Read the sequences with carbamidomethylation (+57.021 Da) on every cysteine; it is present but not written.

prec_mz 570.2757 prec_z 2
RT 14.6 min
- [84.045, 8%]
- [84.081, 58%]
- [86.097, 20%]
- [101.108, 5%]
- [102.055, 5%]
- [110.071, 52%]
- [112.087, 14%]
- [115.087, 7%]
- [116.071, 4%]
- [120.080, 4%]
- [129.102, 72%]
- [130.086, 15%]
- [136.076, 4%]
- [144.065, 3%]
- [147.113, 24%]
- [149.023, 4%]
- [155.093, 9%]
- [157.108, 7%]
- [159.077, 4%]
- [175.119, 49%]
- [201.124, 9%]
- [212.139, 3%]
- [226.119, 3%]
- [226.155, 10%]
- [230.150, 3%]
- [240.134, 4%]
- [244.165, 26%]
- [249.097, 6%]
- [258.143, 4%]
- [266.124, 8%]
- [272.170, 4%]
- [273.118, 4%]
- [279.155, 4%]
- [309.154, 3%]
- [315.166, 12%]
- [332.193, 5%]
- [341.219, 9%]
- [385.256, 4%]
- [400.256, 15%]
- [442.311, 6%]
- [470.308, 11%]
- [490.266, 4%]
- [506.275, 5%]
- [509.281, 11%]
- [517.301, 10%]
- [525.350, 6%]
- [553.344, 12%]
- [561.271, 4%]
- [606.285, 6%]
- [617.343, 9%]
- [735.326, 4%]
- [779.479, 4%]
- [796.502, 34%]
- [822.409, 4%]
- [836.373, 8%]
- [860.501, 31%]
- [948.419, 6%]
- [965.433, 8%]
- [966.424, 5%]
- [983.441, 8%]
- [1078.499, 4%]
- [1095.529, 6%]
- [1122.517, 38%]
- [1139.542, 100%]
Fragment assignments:
y(1): 175.119
y(6): 606.285
y(7): 735.326
y(8): 836.373
y(9): 983.441
b(9): 965.433
y(1)-H2O: 157.108
y(2)-NH3: 273.118
y(9)-NH3: 966.424
precursor-H2O²⁺: 561.271
precursor: 1139.542
imm. E-H2O: 84.045
imm. E: 102.055
imm. R-NH3: 112.087
imm. F: 120.080
Likeliest peptide: RFTEGTSADR (fairly confident, 90%)
Elemental formula: C46H74N16O18
Cleavages seen: 5 of 9
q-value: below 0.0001
Measured neutral mass: 1138.537 Da

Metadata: Organism(s): Schistosoma mansoni. Experimental condition: material: male head; time: adult, 45 days after mouse infection; sex: male. Proteins were proteolysed with trypsin.